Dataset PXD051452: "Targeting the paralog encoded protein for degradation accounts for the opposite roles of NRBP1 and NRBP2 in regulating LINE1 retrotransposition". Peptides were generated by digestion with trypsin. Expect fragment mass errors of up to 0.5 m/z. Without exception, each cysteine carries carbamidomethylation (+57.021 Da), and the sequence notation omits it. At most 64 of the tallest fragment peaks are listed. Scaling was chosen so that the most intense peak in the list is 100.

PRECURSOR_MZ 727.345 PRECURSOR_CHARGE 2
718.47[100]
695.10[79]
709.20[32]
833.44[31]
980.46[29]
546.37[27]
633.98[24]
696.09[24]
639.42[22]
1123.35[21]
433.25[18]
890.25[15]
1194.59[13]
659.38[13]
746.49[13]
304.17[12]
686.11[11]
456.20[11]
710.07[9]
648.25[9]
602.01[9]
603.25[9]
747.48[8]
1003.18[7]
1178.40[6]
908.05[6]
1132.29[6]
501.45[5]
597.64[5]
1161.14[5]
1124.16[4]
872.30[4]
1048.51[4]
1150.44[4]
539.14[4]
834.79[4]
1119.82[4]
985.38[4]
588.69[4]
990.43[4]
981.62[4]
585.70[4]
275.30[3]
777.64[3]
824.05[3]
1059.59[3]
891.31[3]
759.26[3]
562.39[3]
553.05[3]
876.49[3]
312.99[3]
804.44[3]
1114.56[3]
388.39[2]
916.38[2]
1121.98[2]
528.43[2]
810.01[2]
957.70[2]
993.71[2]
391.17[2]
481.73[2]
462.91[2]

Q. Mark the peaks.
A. 304.17 -> y2 | 433.25 -> y3 | 546.37 -> y4 | 659.38 -> y5 | 746.49 -> y6 | 833.44 -> y7 | 980.46 -> y8 | 562.39 -> y9^2+ | 1194.59 -> y10 | 648.25 -> y11^2+ | 1150.44 -> b11 | 639.42 -> y11-H2O^2+ | 456.20 -> b5-H2O | 718.47 -> precursor-H2O^2+ | 747.48 -> y6 13C | 981.62 -> y8 13C

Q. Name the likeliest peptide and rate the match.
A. {"TGTAE[Methyl]M[Oxidation]SSILEER": "90%"}

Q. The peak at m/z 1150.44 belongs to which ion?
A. That peak, m/z 1150.44, is b11: the first 11 residues (TGTAEMSSILE), charge 1+.